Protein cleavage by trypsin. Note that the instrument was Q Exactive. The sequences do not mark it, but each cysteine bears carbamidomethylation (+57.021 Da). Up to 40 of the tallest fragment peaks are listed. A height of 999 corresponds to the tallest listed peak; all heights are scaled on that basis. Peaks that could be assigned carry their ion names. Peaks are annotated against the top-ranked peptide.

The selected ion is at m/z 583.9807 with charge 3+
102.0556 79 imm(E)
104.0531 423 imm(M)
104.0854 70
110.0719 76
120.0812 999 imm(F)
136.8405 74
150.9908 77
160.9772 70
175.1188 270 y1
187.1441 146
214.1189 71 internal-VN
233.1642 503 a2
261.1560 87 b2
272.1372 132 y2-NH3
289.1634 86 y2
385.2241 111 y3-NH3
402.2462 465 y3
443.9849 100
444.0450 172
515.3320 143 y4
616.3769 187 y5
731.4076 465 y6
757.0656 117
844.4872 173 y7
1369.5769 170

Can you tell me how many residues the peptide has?
It has 15 residues.

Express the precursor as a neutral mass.
1748.920 Da, i.e. (m/z − 1.00728) × 3.

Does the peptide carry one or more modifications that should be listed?
Modifications to report: none.

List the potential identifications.
FIATVNEMLDTIINR
Chance of being right: 99%

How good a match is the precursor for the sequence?
theoretical_mz=583.9783; error=+4.1 ppm.

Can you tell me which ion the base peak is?
Peak at m/z 120.0812, assigned imm(F): the immonium ion of phenylalanine.

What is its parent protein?
Flagellar hook-associated protein 1 (flgK, A0A0B7GSY7, Treponema phagedenis), residues 608 to 622.